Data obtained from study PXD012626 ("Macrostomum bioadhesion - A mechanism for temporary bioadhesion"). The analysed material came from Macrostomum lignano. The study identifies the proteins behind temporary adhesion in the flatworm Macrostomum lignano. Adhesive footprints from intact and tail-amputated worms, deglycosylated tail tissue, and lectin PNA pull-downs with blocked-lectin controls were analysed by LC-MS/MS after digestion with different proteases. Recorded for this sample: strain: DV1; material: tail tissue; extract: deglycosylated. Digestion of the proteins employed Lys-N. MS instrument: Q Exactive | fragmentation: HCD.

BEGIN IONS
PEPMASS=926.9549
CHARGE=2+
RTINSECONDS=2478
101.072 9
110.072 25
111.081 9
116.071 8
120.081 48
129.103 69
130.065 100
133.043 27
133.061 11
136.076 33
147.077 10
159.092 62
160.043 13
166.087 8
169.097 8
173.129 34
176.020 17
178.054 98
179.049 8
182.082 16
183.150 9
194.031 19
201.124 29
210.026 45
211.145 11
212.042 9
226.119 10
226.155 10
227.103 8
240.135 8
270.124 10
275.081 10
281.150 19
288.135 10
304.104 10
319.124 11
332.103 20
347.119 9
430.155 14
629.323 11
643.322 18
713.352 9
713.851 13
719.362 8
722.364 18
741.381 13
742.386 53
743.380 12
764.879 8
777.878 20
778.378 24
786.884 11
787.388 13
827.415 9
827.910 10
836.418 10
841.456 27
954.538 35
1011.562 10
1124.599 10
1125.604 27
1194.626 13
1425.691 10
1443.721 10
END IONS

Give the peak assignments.
y1 at 182.082; y2 at 281.150; b6 at 742.386; b7 at 841.456; b8 at 954.538; b9 at 1011.562; b10 at 1125.604; b11(2+) at 643.322; b13(2+) at 786.884; b14(2+) at 836.418; b2-17 at 211.145; b13-18(2+) at 777.878; b13-17(2+) at 778.378; b14-18(2+) at 827.415; b14-17(2+) at 827.910; int(GNC(+57.02)) at 332.103; immonium C(cam) at 133.043; immonium Y at 136.076; immonium W at 159.092; b13(2+) iso1 at 787.388

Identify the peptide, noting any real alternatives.
KVRENDVLGNC(+57.02)WTVY (almost certain, 99%)